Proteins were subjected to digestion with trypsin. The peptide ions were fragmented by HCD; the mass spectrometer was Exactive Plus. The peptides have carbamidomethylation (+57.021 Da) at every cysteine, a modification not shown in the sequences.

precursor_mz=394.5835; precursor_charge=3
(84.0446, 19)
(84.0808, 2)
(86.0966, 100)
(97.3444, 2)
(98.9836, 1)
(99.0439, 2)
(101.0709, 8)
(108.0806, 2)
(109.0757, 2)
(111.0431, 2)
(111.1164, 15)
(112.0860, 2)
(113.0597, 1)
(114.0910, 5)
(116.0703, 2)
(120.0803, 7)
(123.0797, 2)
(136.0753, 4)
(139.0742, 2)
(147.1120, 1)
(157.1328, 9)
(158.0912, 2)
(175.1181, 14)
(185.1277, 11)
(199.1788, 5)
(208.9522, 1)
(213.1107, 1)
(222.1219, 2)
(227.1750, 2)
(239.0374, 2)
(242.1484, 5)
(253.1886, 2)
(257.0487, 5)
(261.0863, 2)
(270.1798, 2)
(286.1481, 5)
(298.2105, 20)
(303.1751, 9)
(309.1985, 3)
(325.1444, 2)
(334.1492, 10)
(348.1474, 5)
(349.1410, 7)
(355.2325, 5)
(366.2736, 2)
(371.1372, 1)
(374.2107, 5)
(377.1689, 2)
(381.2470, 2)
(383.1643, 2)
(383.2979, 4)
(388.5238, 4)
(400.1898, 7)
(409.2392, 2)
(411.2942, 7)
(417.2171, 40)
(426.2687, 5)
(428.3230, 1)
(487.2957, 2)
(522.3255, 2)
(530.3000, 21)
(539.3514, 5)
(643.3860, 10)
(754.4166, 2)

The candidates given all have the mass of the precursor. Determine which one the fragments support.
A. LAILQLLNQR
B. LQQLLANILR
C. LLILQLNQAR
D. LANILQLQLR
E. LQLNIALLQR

A. Matched b and y ions stand at 9 for A, 2 for B, 3 for C, 2 for D and 4 for E.

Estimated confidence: 99%
Peak labels:
84.0446: immonium Q-NH3
86.0966: immonium L/I
101.0709: immonium Q
112.0860: immonium R-NH3
157.1328: a2
158.0912: y1-NH3
175.1181: y1
185.1277: b2
199.1788: internal IL-CO
227.1750: internal IL
242.1484: internal LQ
286.1481: y2-NH3
298.2105: b3
303.1751: y2
355.2325: internal ILQ
383.2979: a4
400.1898: y3-NH3
411.2942: b4
417.2171: y3
426.2687: internal AILQ
522.3255: b5-NH3
530.3000: y4
539.3514: b5
643.3860: y5
754.4166: y6-NH3